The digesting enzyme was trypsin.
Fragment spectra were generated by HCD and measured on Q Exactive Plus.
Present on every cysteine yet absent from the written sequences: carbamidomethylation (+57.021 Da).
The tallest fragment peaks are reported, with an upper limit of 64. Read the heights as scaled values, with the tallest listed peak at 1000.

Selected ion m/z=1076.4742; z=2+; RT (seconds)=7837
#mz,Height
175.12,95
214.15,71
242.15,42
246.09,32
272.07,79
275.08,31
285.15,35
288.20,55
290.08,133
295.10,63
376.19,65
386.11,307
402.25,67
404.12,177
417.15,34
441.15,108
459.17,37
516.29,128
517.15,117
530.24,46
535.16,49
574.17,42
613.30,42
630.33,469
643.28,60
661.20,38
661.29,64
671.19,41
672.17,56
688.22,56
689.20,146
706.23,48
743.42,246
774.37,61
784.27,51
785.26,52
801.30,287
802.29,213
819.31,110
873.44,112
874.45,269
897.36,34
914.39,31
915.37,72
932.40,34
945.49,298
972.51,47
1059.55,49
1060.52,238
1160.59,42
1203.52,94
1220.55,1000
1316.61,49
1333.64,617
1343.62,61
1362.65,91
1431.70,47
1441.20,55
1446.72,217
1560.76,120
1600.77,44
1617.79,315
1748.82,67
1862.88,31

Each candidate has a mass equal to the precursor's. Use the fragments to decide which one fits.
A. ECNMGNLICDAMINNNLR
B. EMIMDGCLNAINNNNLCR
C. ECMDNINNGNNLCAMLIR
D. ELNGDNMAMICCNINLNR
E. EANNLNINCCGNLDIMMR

It's A: ECNMGNLICDAMINNNLR.

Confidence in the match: 99%
Fragment assignments:
175.12	y1
246.09	int. NM
272.07	b2-H2O
275.08	int. CN
285.15	int. GNL
288.20	y2
290.08	b2
386.11	b3-H2O
402.25	y3
404.12	b3
417.15	int. NMGN
516.29	y4
517.15	b4-H2O
535.16	b4
574.17	b5-H2O
613.30	y5-NH3
630.33	y5
688.22	b6-H2O
689.20	b6-NH3
706.23	b6
743.42	y6
801.30	b7-H2O
802.29	b7-NH3
819.31	b7
874.45	y7
914.39	b8-H2O
915.37	b8-NH3
932.40	b8
945.49	y8
1060.52	y9
1203.52	y10-NH3
1220.55	y10
1316.61	y11-NH3
1333.64	y11
1446.72	y12
1560.76	y13
1600.77	y14-NH3
1617.79	y14
1748.82	y15
1862.88	y16